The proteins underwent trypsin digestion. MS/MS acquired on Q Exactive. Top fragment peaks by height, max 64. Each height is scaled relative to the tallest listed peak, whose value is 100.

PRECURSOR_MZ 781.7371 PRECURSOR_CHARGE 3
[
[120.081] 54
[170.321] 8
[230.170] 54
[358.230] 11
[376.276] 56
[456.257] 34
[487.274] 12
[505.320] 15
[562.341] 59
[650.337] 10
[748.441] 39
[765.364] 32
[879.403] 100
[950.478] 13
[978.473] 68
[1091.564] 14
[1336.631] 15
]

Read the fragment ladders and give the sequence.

The precursor, m/z 781.7371 with charge state 3+, has neutral mass 2342.189 Da.

y series, C-terminal end first, starting from the mass of water plus a proton (19.018):
y1 376.276: +357.258 = K(+229.16)
y2 505.320: +129.044 = E
y3 562.341: +57.021 = G
y5 748.441: +186.100 = a gap that could be S + V
Step from the last y ion to MH+: 1594.76 = a gap that this step does not resolve

b fragments, read from the N-terminus, starting with one proton (1.007):
b1 358.230: +357.223 = Q with the terminal +229.16
b2 487.274: +129.044 = E
b3 650.337: +163.063 = Y
b4 765.364: +115.027 = D
b5 879.403: +114.039 = N
b6 978.473: +99.070 = V
b7 1091.564: +113.091 = L/I

Joining the ladders at b 1091.564 and y 748.441: 504.20 = a gap that this step does not resolve

The steps fix (+229.16)-QEYDNVL<gap 504.20><gap 186.100>GEK(+229.16), where a mass stands for residues that they leave open. I and L are not distinguished.

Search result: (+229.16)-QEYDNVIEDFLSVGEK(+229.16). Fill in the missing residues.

EDFL accounts for the 504.20 gap (calc. 504.222).
SV accounts for the 186.100 gap (calc. 186.100).
The whole peptide comes to 2342.205 Da, against 2342.189 measured.

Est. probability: 0.99
Explained peaks: 879.40 -> b5, 978.47 -> b6, 562.34 -> y3, 376.28 -> y1, 230.17 -> tag ion, 120.08 -> F immonium, 748.44 -> y5, 765.36 -> b4, 505.32 -> y2, 1091.56 -> b7, 950.48 -> a6, 487.27 -> b2, 358.23 -> b1, 650.34 -> b3